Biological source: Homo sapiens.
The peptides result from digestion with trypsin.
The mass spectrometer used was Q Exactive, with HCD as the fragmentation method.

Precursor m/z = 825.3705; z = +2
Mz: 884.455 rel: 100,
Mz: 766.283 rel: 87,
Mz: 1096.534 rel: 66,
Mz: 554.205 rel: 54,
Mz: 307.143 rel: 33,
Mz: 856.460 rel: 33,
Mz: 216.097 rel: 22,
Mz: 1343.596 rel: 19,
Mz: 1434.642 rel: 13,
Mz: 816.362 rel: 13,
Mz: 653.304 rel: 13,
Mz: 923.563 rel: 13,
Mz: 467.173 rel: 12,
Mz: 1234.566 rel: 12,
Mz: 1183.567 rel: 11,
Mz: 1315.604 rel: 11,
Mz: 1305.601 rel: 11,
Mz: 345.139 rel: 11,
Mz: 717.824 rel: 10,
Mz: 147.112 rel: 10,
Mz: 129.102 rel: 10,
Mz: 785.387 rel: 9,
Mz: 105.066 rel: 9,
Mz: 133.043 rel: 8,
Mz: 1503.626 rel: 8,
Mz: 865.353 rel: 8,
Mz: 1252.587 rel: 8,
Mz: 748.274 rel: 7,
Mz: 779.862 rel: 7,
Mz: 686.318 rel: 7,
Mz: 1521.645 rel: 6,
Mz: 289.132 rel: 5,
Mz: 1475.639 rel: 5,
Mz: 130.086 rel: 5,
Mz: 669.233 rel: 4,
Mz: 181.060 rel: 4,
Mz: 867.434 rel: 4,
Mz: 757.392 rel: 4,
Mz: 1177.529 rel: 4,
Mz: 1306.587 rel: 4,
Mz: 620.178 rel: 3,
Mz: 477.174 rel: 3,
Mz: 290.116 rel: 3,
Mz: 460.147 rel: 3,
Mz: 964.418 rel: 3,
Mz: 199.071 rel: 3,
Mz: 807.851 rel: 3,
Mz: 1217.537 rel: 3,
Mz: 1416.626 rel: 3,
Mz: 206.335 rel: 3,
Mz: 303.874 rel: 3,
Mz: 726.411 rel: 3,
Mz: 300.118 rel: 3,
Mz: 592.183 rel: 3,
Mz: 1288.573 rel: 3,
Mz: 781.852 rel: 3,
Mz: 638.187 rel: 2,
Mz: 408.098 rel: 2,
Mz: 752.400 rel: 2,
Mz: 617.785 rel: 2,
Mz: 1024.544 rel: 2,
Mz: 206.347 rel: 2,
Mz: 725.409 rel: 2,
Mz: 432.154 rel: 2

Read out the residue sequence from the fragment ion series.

The precursor has m/z 825.3705 and charge 2+, which gives a neutral mass of 1648.726 Da.

The y-ion series, read from the C-terminus, with a start of 19.018 (water plus a proton):
y1 147.112: +128.094 = K
y2 307.143: +160.031 = C(+57.02)
y3 467.173: +160.030 = C(+57.02)
y4 554.205: +87.032 = S
y5 669.233: +115.028 = D
y6 766.283: +97.050 = P
y7 865.353: +99.070 = V
y8 964.418: +99.065 = V
y? 1234.566: +270.148 = a gap consistent with N + R
y? 1305.601: +71.035 = A
y? 1434.642: +129.041 = E
Delta (MH+ - last y): 215.09 = a gap consistent with N + T, or Q + S

b fragments, read from the N-terminus, starting with one proton (1.007):
b2 216.097: +215.090 = a gap consistent with N + T, or Q + S
b3 345.139: +129.042 = E
b? 686.318: +341.179 = an unread stretch
b? 785.387: +99.069 = V
b? 884.455: +99.068 = V
b? 1096.534: +212.079 = a gap consistent with D + P
b? 1183.567: +87.033 = S
b? 1343.596: +160.029 = C(+57.02)
b? 1503.626: +160.030 = C(+57.02)
Remainder from the last b ion to MH+ minus water: 128.10 = K

Reading, N- to C-terminus: (215.090 Da)EA(270.148 Da)VVPDSC(+57.02)C(+57.02)K (unresolved stretches are given as masses).

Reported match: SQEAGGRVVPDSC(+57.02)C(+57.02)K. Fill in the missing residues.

215.090 = SQ (calculated 215.091)
270.148 = GGR (calculated 270.144)
The whole peptide comes to 1648.730 Da, against 1648.726 measured.

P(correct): 99%
Peak identities: y1-H2O 129.102, y1-NH3 130.086, imm(C(cam)) 133.043, y1 147.112, b2-NH3 199.071, b2 216.097, y2-H2O 289.132, y2-NH3 290.116, internal-PDS 300.118, y2 307.143, b3 345.139, internal-SC(+57.02)C(+57.02) 408.098, internal-PDSC(+57.02) 460.147, y3 467.173, y4 554.205, y11²⁺ 617.785, internal-PDSC(+57.02)C(+57.02) 620.178, y12²⁺ 653.304, y5 669.233, b7 686.318, y13²⁺ 717.824, y6-H2O 748.274, a8 757.392, y6 766.283, y14²⁺ 781.852, b8 785.387, p-H2O²⁺ 816.362, a9 856.460, y7 865.353, b9-NH3 867.434, b9 884.455, y8 964.418, b11 1096.534, b12 1183.567, y11-NH3 1217.537, y11 1234.566, y12-NH3 1288.573, y12 1305.601, a13 1315.604, b13 1343.596, y13-H2O 1416.626, y13 1434.642, a14 1475.639, b14 1503.626